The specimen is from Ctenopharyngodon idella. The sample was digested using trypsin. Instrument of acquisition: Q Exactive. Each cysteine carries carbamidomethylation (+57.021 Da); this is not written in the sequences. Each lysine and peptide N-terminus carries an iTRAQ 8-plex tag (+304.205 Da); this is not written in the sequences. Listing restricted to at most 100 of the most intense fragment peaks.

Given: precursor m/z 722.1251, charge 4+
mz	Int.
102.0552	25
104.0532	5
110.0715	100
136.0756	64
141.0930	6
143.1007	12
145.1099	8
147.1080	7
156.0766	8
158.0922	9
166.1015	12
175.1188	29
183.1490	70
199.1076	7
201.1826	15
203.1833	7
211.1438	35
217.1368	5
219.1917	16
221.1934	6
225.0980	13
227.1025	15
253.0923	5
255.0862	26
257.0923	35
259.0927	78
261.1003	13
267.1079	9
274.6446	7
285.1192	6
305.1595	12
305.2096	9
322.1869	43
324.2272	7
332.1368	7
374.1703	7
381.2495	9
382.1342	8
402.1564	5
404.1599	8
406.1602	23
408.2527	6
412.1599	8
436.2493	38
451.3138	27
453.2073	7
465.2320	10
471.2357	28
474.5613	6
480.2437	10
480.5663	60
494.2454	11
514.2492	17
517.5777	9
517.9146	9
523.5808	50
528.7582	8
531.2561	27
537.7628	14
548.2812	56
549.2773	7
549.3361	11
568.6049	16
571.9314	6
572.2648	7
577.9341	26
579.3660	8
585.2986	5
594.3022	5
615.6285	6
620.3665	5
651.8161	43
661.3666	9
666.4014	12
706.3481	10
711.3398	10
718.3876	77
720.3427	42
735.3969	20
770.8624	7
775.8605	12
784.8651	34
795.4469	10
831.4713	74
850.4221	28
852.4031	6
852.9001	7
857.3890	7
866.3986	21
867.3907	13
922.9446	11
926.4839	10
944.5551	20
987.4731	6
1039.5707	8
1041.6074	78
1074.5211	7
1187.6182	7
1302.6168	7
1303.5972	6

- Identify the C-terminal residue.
  That is arginine (R).

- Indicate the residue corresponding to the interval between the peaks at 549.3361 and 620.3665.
  The gap is 71.0304, which matches alanine (A), residue mass 71.0371.

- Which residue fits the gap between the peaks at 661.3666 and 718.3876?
  The distance between the peaks is 57.0210, which fits the residue mass of glycine (G), 57.0215.

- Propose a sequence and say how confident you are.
  MIADDHSLN(+0.98)HEYLPILGLPEFR
ID confidence: 99%

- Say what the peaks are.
  m/z 102.0552: imm(E)
m/z 104.0532: imm(M)
m/z 110.0715: imm(H)
m/z 136.0756: imm(Y)
m/z 158.0922: y1-NH3
m/z 175.1188: y1
m/z 183.1490: int(LP-CO)
m/z 199.1076: int(PE-CO)
m/z 211.1438: int(LP)
m/z 225.0980: int(HS)
m/z 227.1025: int(PE)
m/z 253.0923: int(DH)
m/z 267.1079: int(HE)
m/z 274.6446: y4^2+
m/z 305.1595: y2-NH3
m/z 305.2096: tag ion
m/z 322.1869: y2
m/z 324.2272: int(LPI)
m/z 374.1703: int(PEF)
m/z 381.2495: int(PILG)
m/z 382.1342: int(N(+0.98)HE)
m/z 408.2527: a1
m/z 436.2493: b1
m/z 453.2073: int(DHSL)
m/z 480.5663: b10^3+
m/z 494.2454: b6^2+
m/z 523.5808: b11^3+
m/z 528.7582: b7-H2O^2+
m/z 531.2561: y4-NH3
m/z 537.7628: b7^2+
m/z 548.2812: y4
m/z 549.3361: b2
m/z 577.9341: b12^3+
m/z 585.2986: b8-H2O^2+
m/z 594.3022: b8^2+
m/z 615.6285: b13^3+
m/z 620.3665: b3
m/z 651.8161: b9^2+
m/z 661.3666: y5
m/z 711.3398: b10-H2O^2+
m/z 718.3876: y6
m/z 720.3427: b10^2+
m/z 735.3969: b4
m/z 775.8605: b11-H2O^2+
m/z 784.8651: b11^2+
m/z 831.4713: y7
m/z 850.4221: b5
m/z 857.3890: b12-H2O^2+
m/z 866.3986: b12^2+
m/z 922.9446: b13^2+
m/z 944.5551: y8
m/z 987.4731: b6
m/z 1041.6074: y9
m/z 1074.5211: b7
m/z 1302.6168: b9

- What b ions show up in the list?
  b1, b2, b3, b4, b5, b6, b7, b8, b9, b10, b11, b12 and b13.

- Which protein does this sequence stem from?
  aspartate transaminase (GOT1, A0A7R5UCR4), residues 29 to 50.